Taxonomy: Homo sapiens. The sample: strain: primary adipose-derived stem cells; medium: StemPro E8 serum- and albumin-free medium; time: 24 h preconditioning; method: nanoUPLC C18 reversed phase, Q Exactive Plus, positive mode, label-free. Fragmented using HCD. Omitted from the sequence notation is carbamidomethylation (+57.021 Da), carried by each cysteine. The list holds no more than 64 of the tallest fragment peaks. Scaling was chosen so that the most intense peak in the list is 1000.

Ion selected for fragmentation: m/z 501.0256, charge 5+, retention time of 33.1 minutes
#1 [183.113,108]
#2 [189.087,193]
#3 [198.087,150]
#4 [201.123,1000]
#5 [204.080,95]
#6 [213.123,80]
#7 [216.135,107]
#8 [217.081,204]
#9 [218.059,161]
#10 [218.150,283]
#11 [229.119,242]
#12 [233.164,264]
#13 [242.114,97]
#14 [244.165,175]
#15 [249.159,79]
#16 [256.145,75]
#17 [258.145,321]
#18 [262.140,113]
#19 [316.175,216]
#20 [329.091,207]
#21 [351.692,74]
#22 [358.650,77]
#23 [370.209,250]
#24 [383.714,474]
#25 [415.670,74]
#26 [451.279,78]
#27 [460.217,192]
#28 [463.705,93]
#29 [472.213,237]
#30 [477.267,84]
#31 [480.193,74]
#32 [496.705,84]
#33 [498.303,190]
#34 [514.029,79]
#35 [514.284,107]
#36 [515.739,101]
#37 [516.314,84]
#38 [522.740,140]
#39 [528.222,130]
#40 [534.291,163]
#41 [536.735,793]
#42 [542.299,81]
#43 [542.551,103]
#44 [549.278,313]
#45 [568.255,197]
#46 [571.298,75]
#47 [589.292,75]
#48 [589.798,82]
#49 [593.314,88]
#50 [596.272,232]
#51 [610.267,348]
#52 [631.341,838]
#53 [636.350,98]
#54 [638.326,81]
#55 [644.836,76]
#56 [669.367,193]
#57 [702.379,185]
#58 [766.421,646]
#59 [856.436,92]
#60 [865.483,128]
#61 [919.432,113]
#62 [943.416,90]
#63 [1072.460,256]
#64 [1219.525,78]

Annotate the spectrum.
y2 (262.140); y4 (477.267); y5 (534.291); y6 (631.341); y6(2+) (316.175); y7 (702.379); y7(2+) (351.692); y9 (919.432); y9(2+) (460.217); y11(2+) (568.255); b7 (943.416); b7(2+) (472.213); b8 (1072.460); b8(2+) (536.735); b9 (1219.525); b9(2+) (610.267); b12(3+) (528.222); y10-H2O(2+) (515.739); b7-NH3(2+) (463.705); PGS internal (242.114); PGSK internal (370.209); PGSKK internal (498.303)

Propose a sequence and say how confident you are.
- INHCRFDEFFSEGCAPGSKKD (confident, 99%)

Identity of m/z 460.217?
For m/z 460.217, the assignment is y9(2+): the last 9 residues (GCAPGSKKD), charge 2+.

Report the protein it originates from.
Serotransferrin (TF, P02787), residues 490 to 510.

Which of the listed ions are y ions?
y2, y4, y5, y6, y7, y9 and y11.

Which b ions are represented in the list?
b7, b8, b9 and b12.